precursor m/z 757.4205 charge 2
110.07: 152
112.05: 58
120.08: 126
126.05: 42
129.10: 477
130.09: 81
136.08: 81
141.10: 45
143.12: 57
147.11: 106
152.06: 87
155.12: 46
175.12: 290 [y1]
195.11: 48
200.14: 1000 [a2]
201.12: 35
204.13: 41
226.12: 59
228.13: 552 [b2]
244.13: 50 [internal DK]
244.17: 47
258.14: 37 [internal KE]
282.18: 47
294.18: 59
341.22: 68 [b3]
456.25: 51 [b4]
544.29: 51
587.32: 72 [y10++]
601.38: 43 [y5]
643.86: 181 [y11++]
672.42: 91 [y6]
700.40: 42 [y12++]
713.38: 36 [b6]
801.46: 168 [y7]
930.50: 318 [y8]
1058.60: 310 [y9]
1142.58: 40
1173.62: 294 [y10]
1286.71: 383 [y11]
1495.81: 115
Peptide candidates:
- (+57.02)-GILDKEEANAIKR: 0.75
Observed mass: 1512.826 Da

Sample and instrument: Sample species: Mus musculus. Experimental condition: strain: NOD; material: pancreatic islets. Digestion: trypsin. These spectra were measured on timsTOF. The software merged each recognised isotope cluster into one peak at charge 1.